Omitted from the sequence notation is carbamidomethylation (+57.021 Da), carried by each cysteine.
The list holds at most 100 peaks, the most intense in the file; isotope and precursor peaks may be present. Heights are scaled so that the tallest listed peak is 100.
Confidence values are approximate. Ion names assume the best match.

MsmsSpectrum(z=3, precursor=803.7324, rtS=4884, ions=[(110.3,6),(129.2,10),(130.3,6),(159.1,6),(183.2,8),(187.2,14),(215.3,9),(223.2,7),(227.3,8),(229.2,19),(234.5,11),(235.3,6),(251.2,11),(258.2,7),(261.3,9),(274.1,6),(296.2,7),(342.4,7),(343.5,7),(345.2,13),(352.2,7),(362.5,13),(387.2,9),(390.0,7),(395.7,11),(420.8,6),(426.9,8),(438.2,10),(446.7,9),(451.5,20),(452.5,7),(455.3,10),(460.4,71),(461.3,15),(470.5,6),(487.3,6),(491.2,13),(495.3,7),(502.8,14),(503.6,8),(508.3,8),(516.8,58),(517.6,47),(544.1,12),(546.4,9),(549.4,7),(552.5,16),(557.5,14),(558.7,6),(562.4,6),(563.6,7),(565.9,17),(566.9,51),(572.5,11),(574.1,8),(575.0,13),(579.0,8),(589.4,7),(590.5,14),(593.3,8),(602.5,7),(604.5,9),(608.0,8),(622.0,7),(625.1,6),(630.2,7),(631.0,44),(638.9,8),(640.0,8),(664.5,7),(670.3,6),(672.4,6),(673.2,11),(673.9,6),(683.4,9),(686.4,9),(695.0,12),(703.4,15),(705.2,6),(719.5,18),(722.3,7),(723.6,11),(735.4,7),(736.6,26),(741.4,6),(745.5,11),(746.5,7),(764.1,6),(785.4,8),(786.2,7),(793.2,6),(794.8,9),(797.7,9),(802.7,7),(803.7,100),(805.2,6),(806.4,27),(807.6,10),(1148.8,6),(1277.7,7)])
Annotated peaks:
ion	m/z
y1-18	129.2
a2	223.2
b4^2	227.3
b2	251.2
b6^2	352.2
y3	362.5
b8^2 or y8^2	460.4
y4	491.2
b9^2	516.8
y10^2	575.0
b5	590.5
y5	604.5
b11^2	631.0
b12^2	695.0
b6	703.4
y6	719.5
b13-18^2 or y13-18^2	736.6
b13^2 or y13^2	745.5
p-18^3	797.7
y7	806.4
y7 13C	807.6
y11	1277.7
Top candidate: HLSDHLSELVEQTLSDLEQSK with an M+1 precursor (confidence 70%) or HLSDHLSELVEQ[+0.9840]TLSDLEQSK (confidence 10%)
Either deamidation, or the instrument picked a heavier isotope.

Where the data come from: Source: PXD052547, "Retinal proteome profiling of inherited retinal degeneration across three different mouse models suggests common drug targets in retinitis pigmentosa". The sample under study is from Mus musculus. The study profiles the retinal proteome of three inherited retinal degeneration mouse models (rd10, RhoP23H/WT and Rpe65 knockout) against age- and sex-matched wild-type mice to find shared disease pathways and drug targets in retinitis pigmentosa. Cohorts were raised at two institutions and measured in three facilities with data-dependent or data-independent acquisition. The runs here are P23H heterozygous retinas from one data-dependent acquisition cohort. Protease used: trypsin. MS instrument: Orbitrap Fusion Lumos | fragmentation: HCD. Fragments were measured at unit resolution, so match them within 0.5 m/z.